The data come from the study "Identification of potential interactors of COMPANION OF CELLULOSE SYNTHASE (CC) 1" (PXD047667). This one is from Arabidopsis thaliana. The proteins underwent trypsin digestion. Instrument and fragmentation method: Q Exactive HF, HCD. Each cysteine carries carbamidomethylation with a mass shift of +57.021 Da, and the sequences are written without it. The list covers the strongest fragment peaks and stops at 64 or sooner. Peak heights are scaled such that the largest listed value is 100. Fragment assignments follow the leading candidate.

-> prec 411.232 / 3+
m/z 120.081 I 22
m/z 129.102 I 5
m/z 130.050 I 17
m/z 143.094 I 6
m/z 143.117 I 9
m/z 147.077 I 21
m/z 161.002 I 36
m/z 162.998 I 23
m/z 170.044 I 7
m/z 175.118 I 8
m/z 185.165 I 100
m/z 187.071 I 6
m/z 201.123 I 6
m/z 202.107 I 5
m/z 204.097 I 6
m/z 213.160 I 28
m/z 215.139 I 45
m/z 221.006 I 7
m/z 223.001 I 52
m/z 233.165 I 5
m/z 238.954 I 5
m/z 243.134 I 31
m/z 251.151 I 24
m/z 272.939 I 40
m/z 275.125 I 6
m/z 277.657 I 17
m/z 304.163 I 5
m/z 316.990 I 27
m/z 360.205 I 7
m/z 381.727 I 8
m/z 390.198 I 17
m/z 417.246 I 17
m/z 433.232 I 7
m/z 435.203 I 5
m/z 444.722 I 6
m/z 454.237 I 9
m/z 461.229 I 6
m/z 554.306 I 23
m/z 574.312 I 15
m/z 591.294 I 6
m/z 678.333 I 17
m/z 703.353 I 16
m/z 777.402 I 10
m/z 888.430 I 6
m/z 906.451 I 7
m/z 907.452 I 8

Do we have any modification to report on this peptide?
No.

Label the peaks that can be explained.
a2 = 185.165 | b2 = 213.160 | y1 = 147.077 | y1-NH3 = 130.050 | y6 = 678.333 | y7 = 777.402 | y4 = 454.237 | y8 M+1 = 907.452 | y8 = 906.451 | internal VSHH = 461.229 | y2 = 204.097 | y2-NH3 = 187.071 | y8-H2O++ = 444.722 | y8-H2O = 888.430 | y5 = 591.294

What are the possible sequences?
1) LVLEVSHHLGQ 0.99